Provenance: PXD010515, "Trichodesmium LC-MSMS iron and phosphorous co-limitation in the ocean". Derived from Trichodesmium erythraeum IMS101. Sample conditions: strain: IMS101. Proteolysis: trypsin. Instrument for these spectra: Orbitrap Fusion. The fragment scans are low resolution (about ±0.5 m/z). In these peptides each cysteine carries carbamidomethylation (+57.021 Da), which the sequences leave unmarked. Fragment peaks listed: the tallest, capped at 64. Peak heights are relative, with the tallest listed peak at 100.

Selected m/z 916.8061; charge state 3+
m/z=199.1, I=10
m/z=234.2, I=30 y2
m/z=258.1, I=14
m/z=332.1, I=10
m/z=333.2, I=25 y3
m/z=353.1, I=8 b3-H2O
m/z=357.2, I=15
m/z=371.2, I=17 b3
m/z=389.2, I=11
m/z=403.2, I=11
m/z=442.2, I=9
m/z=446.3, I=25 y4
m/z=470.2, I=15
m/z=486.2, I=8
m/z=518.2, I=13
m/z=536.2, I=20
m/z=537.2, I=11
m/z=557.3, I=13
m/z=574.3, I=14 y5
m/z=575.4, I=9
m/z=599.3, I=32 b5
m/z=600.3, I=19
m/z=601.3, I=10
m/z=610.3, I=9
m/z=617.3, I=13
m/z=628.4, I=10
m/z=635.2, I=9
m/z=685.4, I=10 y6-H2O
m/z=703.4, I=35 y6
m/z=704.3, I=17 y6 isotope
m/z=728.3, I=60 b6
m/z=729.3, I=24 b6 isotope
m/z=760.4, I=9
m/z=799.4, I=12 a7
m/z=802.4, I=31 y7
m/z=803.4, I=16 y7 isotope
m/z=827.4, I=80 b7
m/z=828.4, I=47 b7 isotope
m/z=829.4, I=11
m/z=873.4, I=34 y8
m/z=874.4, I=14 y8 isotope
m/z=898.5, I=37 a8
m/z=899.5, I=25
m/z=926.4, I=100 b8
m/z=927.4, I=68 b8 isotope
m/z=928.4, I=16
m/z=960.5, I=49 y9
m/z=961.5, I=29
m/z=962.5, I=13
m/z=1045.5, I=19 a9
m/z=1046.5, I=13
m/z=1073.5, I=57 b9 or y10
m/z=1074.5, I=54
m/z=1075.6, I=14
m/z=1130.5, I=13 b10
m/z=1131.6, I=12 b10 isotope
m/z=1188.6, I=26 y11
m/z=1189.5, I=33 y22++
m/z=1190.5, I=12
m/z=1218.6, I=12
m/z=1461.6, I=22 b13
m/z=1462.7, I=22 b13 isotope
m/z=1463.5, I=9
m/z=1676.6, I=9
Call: VRDLDEVVFGSEDVDLSAVEQLVSK (0.98)
PTMs: none
Chemical formula: C119H194N30O44
Theoretical neutral mass: 2747.3865 Da
Precursor mass error: +3.6 ppm
Bonds covered: 16 of 24
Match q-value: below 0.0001
Source protein: Uncharacterized protein (Tery_5011, Q10V01)
Organism: Trichodesmium erythraeum
Neutral mass: 2747.396 Da
Stretches of unproven order: V1-D3, L4-D5, F9-G10, S11-D13, D15-L16, S24-K25